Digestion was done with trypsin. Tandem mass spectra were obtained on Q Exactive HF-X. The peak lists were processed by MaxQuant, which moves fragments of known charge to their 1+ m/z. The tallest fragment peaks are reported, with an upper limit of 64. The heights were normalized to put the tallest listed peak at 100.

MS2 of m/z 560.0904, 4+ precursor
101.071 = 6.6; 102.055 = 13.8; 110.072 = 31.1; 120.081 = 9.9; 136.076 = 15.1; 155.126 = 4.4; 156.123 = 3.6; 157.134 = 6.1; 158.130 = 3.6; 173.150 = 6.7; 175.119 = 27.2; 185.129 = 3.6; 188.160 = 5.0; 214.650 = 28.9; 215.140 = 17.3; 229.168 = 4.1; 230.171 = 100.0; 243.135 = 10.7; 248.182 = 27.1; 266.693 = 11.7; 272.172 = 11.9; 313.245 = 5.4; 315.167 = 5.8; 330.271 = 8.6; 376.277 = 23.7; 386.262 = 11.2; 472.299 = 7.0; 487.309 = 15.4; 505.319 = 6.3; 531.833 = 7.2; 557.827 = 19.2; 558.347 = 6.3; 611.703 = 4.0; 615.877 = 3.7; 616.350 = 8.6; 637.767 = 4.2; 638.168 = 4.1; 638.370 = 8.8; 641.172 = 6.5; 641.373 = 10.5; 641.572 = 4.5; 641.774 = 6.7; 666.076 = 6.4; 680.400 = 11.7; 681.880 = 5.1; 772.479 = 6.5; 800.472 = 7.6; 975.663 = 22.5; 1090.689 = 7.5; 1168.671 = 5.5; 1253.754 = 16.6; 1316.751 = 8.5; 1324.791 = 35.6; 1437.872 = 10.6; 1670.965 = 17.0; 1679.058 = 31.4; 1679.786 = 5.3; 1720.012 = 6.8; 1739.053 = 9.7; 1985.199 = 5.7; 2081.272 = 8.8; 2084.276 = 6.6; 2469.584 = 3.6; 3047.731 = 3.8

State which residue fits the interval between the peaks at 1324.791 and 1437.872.
For a gap of 113.081, the match is leucine or isoleucine (L/I), with residue mass 113.084.

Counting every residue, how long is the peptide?
Residues: 13.

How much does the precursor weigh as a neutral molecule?
The value is 2236.332 Da, the product of (m/z − 1.00728) and 4.

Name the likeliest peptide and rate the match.
LEEK(tmt)ALAYDK(tmt)LEK(tmt)
Certainty: 0.99

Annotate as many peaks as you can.
| m/z | ion |
|---|---|
| 102.055 | Imm-E |
| 136.076 | Imm-Y |
| 215.140 | a2 |
| 230.171 | whole tag |
| 243.135 | b2 |
| 376.277 | y1 |
| 487.309 | y2-H2O |
| 505.319 | y2 |
| 558.347 | internal-EK(tmt)A |
| 616.350 | internal-EEK(tmt) |
| 772.479 | a5 |
| 800.472 | b5 |
| 975.663 | y4 |
| 1090.689 | y5 |
| 1253.754 | y6 |
| 1324.791 | y7 |
| 1437.872 | y8 |

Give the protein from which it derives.
Myosin-10 (MYH10, P35580), residues 1408 to 1420.